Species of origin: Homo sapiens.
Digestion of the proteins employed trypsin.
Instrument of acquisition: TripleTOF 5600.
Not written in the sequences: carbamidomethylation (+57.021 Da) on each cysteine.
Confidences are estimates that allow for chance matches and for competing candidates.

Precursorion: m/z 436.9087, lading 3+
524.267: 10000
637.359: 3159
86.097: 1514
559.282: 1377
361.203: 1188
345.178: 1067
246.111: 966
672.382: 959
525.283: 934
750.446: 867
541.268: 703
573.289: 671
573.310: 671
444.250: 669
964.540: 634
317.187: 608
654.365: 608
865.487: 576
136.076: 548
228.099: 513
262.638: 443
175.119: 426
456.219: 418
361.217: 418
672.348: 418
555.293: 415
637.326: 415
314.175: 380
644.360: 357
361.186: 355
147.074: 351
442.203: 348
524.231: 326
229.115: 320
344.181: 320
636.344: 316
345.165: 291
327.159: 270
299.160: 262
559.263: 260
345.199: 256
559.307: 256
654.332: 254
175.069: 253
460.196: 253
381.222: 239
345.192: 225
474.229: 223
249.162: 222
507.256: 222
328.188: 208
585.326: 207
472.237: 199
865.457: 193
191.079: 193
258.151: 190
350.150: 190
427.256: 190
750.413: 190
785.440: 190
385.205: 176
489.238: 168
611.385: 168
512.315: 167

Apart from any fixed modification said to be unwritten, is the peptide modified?
No modification to report.

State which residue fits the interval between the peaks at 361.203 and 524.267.
The step is 163.064; tyrosine (Y) has residue mass 163.063 and matches it.

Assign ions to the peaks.
524.267 y3 | 86.097 imm L/I | 361.203 y2 | 345.178 b4 | 246.111 b3 | 541.268 b6-H2O | 444.250 b5 | 964.540 y7 | 136.076 imm Y | 228.099 b3-H2O | 262.638 y3++ | 175.119 y1 | 672.348 b7 | 644.360 a7 | 147.074 a2 | 559.263 b6 | 559.307 y9-NH3++ | 175.069 b2 | 328.188 int. VDL | 865.457 y6 | 350.150 int. YW | 427.256 int. VVDL | 785.440 b8

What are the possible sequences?
SSAVVDLLYWR, 0.99

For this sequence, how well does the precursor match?
Error +12.9 ppm vs. calculated m/z 436.9031.

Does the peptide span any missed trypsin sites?
It has none.

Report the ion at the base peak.
For m/z 524.267, the assignment is y3: the last 3 residues (YWR), charge 1+.